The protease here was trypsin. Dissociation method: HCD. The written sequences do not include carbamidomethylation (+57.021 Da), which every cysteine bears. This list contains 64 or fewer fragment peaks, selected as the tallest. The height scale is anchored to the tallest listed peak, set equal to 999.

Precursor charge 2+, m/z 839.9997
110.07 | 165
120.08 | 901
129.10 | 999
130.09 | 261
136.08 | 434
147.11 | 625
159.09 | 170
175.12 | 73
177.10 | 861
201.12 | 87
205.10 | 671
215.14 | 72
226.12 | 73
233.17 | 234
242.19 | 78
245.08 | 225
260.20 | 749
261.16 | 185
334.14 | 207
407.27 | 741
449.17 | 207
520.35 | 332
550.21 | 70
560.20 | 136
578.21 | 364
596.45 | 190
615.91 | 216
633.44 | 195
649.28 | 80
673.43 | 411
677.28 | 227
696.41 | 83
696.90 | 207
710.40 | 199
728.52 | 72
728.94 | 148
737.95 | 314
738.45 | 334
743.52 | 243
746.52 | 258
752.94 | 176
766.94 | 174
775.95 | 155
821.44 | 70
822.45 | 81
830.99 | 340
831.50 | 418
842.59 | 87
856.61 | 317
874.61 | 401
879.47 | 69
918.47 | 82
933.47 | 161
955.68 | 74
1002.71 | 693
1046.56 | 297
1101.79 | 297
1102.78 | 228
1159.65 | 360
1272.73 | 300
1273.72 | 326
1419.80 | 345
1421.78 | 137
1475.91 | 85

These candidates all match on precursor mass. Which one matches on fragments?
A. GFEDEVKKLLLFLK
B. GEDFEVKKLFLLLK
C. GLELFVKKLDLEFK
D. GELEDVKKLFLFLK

A

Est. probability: 90%
Explained peaks: 147.11 is y1, 260.20 is y2, 407.27 is y3, 520.35 is y4, 633.44 is y5, 746.52 is y6, 874.61 is y7, 1002.71 is y8, 1101.79 is y9, 615.91 is y10++, 673.43 is y11++, 737.95 is y12++, 205.10 is b2, 334.14 is b3, 449.17 is b4, 578.21 is b5, 677.28 is b6, 933.47 is b8, 1046.56 is b9, 1159.65 is b10, 1272.73 is b11, 1419.80 is b12, 710.40 is b12++, 766.94 is b13++, 129.10 is y1-H2O, 130.09 is y1-NH3, 242.19 is y2-H2O, 728.94 is y12-H2O++, 560.20 is b5-H2O, 177.10 is a2, 550.21 is a5, 649.28 is a6, 830.99 is precursor-H2O++, 233.17 is internal-LF-CO, 245.08 is internal-ED, 261.16 is internal-LF, 120.08 is imm F, 738.45 is y12++ M+1, 831.50 is precursor-H2O++ M+1